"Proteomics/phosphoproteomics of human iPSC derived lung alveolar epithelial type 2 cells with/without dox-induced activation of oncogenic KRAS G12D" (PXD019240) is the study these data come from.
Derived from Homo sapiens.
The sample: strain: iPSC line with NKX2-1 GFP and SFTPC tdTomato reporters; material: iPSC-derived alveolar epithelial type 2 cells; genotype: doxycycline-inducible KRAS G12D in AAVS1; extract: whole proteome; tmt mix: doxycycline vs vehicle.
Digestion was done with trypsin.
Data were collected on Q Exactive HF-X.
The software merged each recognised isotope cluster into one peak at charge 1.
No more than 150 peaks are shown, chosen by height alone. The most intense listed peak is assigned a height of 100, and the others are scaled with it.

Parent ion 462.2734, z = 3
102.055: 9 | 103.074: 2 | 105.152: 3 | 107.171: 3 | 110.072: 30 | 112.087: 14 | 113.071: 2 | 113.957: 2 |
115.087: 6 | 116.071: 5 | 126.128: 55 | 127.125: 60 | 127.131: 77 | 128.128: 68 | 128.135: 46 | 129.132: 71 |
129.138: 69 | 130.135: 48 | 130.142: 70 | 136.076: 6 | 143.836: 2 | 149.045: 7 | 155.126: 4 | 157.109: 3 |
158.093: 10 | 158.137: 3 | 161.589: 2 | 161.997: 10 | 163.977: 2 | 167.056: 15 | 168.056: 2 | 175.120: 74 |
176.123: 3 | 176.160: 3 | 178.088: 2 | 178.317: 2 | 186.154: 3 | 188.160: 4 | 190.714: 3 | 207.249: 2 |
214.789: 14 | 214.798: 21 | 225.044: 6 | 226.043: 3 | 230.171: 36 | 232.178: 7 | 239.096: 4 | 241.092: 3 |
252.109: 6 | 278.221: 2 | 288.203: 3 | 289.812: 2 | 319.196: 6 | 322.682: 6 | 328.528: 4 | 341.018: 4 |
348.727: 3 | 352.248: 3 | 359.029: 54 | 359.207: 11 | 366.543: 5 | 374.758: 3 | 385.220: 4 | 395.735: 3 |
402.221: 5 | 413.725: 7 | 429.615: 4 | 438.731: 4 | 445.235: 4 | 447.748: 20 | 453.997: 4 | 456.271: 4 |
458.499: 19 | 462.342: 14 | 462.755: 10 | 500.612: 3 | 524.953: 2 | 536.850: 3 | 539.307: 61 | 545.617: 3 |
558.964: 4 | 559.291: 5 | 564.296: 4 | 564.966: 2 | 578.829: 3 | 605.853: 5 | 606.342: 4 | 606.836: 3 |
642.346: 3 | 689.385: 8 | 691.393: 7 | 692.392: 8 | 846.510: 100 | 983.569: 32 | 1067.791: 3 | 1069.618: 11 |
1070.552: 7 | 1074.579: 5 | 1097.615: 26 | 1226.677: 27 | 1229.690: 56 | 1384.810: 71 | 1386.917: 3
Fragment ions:
175.120 → y1
288.203 → y2
539.307 → y4
846.510 → b4
983.569 → b5
1097.615 → b6
605.853 → b7²⁺
157.109 → y1-H2O
158.093 → y1-NH3
385.220 → y3-NH3
1069.618 → a6
456.271 → precursor-H2O³⁺
1384.810 → precursor
110.072 → imm H
112.087 → imm R-NH3
230.171 → tag ion
126.128 → tag reporter
127.125 → tag reporter
127.131 → tag reporter
128.128 → tag reporter
128.135 → tag reporter
129.132 → tag reporter
129.138 → tag reporter
130.135 → tag reporter
130.142 → tag reporter
176.123 → y1 isotope
Likeliest peptide: [TMT6plex]-GSK[TMT6plex]DHNIR (highly likely)
Calculated monoisotopic mass: 1383.7988 Da
Error: -0.3 ppm
Matched intensity: 66%
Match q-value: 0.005
Source protein: DNA-dependent protein kinase catalytic subunit (PRKDC, P78527)
Residues: 4083-4090
Taxon: Homo sapiens
Residues the ladder does not order: G1-D4